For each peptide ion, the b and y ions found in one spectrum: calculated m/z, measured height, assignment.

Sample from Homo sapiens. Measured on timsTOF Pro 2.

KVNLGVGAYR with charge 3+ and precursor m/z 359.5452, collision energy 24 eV
228.171 97% b2
338.182 100% y2
342.214 33% b3
409.219 75% y3
425.233 7% y8 2+
455.298 70% b4
466.241 75% y4
565.309 21% y5
622.331 44% y6

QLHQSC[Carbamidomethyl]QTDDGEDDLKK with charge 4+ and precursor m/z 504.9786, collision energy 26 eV
275.208 56% y2
507.267 26% b4
517.735 81% y9 2+
568.259 100% y10 2+
594.299 54% b5
618.346 73% y5
754.330 34% b6
755.820 72% y13 2+
804.410 31% y7
919.437 53% y8
1034.464 27% y9

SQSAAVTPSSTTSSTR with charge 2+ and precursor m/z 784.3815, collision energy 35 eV
303.130 40% b3
374.167 18% b4
445.204 58% b5
544.273 64% b6
551.278 38% y5
645.320 56% b7
916.437 15% b10
923.443 100% y9
1024.491 65% y10
1123.559 26% y11
1194.596 47% y12
1265.633 26% y13
1352.665 18% y14

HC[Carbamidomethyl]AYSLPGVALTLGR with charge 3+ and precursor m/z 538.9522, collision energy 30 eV
345.224 94% y3
559.356 100% y5
619.229 83% b5
630.393 70% y6
729.462 33% y7
732.313 77% b6
786.483 98% y8
886.388 55% b8

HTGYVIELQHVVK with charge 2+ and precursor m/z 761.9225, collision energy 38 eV
345.250 100% y3
459.199 61% b4
558.267 78% b5
671.351 63% b6
723.451 10% y6
800.394 20% b7
965.578 73% y8
1041.536 69% b9
1178.595 73% b10
1227.710 40% y10
1284.731 57% y11
1376.732 51% b12
1385.779 55% y12